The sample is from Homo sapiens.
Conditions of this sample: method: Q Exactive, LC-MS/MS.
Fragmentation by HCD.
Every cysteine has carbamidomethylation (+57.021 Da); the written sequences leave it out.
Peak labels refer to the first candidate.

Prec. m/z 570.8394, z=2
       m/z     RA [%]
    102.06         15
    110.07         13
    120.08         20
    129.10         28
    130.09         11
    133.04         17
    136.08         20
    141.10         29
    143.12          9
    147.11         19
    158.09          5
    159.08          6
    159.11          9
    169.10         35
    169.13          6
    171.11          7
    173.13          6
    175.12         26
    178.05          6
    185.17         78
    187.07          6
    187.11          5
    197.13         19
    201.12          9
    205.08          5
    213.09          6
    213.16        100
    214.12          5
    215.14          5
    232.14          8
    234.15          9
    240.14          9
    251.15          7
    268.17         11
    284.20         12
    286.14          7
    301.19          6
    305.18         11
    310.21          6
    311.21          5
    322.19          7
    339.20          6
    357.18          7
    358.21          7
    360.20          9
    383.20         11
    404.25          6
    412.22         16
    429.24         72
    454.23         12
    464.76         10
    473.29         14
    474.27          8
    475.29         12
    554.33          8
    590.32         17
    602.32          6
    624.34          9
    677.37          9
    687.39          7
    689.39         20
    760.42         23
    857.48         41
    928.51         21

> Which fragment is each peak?
147.11 y1+; 234.15 y2+; 305.18 y3+; 404.25 y4+; 475.29 y5+; 590.32 y6+; 689.39 y7+; 760.42 y8+; 857.48 y9+; 429.24 y9++; 928.51 y10+; 464.76 y10++; 213.16 b2+; 284.20 b3+; 129.10 y1-H2O+; 130.09 y1-NH3+; 185.17 a2+; 141.10 AP-CO internal; 143.12 AV-CO internal; 159.08 AS internal; 169.10 AP internal; 171.11 AV internal; 187.07 DA internal; 240.14 APA internal; 268.17 PAV internal; 286.14 AVD internal; 339.20 APAV internal; 357.18 AVDA internal; 383.20 PAVD internal; 454.23 PAVDA internal

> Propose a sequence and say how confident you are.
VLAPAVDAVASK (confident)